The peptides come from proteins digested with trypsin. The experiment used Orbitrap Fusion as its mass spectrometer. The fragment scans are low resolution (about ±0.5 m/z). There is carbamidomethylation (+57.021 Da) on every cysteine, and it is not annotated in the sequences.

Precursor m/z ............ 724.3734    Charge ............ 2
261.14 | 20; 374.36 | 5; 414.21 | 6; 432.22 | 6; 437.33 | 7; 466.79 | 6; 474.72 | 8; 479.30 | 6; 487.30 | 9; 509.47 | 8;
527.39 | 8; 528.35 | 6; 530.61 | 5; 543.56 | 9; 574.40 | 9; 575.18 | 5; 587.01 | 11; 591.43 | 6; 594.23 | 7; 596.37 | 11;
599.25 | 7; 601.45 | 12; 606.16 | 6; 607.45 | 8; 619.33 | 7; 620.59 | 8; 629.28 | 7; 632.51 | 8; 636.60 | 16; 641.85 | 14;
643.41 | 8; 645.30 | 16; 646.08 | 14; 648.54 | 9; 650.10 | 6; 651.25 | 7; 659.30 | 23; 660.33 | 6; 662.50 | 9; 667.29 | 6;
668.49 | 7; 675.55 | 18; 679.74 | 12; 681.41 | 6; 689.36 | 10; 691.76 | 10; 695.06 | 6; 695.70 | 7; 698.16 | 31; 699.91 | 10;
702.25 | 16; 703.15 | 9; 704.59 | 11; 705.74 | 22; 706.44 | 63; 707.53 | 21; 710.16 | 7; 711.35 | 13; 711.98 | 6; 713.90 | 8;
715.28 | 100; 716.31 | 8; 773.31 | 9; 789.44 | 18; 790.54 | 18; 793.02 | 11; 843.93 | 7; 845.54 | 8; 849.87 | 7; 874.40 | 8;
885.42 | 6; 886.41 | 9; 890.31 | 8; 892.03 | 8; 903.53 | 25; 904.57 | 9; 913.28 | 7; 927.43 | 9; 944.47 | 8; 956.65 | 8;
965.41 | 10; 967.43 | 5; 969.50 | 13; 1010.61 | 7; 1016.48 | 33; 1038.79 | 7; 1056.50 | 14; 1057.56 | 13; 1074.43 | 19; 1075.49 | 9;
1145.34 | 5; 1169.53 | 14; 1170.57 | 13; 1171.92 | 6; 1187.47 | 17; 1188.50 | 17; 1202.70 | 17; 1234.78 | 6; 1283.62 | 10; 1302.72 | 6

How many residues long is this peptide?
It contains 14 residues.

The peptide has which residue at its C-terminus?
K (lysine).

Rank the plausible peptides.
ASSGELNNTSIINK (prob. 0.99)

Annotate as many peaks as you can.
261.14: y2
374.36: y3
487.30: y4
574.40: y5
675.55: y6
789.44: y7
903.53: y8
1016.48: y9
1202.70: y11
645.30: y12^2+
432.22: b5
659.30: b7
773.31: b8
874.40: b9
1074.43: b11
1187.47: b12
885.42: y8-H2O
886.41: y8-NH3
414.21: b5-H2O
527.39: b6-H2O
944.47: b10-NH3
1056.50: b11-H2O
1169.53: b12-H2O
1283.62: b13-H2O
715.28: precursor-H2O^2+
660.33: b7 isotope
904.57: y8 isotope
1075.49: b11 isotope